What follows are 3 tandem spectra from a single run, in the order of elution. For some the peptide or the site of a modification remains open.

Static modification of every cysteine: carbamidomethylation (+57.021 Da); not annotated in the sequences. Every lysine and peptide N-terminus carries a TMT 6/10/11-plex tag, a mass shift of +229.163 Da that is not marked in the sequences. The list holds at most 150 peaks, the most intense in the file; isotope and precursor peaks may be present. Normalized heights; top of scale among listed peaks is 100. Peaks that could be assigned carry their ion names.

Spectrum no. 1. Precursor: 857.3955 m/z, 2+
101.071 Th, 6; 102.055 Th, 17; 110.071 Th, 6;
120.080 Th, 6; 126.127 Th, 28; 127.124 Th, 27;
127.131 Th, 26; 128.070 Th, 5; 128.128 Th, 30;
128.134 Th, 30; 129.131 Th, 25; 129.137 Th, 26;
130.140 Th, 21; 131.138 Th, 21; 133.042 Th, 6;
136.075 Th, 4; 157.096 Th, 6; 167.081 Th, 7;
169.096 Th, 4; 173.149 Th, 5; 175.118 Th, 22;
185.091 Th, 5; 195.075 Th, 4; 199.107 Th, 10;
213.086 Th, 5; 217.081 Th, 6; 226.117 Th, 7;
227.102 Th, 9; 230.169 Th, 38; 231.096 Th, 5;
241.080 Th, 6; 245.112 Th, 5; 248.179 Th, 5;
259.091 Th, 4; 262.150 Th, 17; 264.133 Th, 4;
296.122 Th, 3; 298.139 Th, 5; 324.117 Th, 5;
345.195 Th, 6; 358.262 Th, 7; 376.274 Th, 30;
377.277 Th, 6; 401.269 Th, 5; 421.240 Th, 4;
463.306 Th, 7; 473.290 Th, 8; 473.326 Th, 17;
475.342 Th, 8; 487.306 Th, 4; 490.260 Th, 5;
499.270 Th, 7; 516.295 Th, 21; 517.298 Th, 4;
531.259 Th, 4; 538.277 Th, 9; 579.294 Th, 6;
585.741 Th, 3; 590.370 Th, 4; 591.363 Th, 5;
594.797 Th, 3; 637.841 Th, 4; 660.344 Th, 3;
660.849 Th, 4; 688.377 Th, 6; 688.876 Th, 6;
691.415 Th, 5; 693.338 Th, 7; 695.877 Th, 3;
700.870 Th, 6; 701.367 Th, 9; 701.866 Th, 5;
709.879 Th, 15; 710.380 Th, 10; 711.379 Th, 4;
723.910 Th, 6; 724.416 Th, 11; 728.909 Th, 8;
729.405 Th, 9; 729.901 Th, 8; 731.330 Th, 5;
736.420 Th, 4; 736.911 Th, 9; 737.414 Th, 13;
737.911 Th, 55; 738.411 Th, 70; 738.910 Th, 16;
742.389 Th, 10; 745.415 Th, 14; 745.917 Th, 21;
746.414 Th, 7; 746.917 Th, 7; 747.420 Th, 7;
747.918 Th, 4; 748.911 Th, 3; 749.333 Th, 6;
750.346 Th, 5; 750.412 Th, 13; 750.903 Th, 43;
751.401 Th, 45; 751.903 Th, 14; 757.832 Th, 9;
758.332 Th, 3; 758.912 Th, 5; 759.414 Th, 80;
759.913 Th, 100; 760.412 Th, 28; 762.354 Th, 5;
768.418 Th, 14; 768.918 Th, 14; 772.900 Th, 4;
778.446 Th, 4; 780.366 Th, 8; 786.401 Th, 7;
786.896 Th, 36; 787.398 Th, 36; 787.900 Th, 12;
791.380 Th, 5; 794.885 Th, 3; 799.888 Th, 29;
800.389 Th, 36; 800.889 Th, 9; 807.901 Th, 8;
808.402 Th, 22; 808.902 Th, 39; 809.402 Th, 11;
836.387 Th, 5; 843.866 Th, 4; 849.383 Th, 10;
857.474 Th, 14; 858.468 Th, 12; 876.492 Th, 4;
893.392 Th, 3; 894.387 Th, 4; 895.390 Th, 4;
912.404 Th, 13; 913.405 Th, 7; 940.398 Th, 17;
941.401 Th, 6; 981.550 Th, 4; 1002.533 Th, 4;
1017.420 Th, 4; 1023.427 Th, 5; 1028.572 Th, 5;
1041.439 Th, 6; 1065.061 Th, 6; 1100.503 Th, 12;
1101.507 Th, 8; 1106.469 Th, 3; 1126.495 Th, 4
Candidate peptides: no reliable match

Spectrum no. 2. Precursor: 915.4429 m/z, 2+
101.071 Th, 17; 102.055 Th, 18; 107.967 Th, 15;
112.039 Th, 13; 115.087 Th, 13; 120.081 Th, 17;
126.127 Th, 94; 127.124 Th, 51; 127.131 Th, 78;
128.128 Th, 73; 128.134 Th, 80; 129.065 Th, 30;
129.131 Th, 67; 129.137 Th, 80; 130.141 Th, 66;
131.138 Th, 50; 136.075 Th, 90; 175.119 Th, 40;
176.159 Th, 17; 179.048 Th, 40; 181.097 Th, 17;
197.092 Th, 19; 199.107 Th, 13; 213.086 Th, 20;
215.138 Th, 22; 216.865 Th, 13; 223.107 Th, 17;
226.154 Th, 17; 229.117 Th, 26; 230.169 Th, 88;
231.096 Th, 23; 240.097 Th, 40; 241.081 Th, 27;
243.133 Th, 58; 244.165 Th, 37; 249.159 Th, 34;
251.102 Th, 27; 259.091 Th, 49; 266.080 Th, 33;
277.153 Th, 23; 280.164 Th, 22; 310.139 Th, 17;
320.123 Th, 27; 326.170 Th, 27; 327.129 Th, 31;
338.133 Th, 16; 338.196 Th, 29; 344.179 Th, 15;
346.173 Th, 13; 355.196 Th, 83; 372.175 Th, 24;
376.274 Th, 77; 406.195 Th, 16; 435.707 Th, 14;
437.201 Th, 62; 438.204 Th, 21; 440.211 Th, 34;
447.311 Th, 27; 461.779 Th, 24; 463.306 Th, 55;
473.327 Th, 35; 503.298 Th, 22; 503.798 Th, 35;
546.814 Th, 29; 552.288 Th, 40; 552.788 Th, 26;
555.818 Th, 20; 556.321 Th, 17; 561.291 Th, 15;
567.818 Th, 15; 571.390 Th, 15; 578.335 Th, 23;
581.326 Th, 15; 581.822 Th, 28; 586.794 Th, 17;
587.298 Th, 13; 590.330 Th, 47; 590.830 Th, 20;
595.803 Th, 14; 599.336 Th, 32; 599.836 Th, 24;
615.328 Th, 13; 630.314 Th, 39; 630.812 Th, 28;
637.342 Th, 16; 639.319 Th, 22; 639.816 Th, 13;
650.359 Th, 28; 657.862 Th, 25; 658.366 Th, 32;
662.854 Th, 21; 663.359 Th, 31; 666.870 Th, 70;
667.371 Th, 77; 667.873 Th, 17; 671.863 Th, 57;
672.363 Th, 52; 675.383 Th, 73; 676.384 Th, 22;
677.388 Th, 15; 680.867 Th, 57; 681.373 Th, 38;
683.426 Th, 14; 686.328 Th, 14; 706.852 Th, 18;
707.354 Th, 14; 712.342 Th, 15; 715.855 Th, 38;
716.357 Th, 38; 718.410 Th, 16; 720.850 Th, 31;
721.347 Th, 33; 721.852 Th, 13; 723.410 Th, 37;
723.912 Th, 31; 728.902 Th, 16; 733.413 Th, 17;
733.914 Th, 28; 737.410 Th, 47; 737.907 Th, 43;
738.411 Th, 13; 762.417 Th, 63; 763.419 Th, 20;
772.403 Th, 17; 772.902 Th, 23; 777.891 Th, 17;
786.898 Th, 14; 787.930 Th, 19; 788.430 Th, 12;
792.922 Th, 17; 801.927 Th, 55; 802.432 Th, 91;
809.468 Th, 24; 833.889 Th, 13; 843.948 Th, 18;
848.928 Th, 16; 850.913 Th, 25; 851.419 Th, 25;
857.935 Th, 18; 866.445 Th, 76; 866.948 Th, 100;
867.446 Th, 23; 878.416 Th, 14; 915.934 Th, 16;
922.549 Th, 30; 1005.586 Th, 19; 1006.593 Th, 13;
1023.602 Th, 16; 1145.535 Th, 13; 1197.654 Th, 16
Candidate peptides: no reliable match

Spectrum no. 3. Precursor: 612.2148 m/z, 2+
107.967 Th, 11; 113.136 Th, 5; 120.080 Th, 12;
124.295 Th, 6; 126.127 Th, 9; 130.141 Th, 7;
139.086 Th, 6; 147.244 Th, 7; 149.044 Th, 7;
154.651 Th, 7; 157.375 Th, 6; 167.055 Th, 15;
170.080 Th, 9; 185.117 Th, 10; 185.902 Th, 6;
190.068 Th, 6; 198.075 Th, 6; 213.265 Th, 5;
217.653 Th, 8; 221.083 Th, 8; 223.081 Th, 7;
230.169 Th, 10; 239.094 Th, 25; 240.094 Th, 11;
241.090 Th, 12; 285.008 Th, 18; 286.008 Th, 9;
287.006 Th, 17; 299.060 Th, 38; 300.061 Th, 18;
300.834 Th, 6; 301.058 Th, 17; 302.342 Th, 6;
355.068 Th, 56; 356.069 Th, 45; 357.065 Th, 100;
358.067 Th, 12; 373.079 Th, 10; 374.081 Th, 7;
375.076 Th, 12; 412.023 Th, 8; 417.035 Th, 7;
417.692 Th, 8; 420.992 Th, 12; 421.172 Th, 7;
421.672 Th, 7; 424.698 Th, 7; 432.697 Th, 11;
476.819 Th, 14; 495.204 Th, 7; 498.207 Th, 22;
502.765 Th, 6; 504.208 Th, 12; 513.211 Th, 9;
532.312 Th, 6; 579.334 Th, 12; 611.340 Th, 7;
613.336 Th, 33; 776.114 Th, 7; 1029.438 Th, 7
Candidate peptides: unassigned

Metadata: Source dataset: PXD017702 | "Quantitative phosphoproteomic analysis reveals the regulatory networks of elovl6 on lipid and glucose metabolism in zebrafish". Material from Danio rerio was analysed. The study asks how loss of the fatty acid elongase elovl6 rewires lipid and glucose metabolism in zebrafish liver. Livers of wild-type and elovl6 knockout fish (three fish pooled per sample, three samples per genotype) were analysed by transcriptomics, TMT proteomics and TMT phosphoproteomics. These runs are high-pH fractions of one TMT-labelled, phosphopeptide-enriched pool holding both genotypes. Experimental condition: material: liver; extract: IMAC phosphopeptide enrichment; tmt mix: wild type and elovl6 knockout livers. Digestion enzyme: trypsin. Tandem mass spectra were obtained on Q Exactive Plus by means of HCD fragmentation.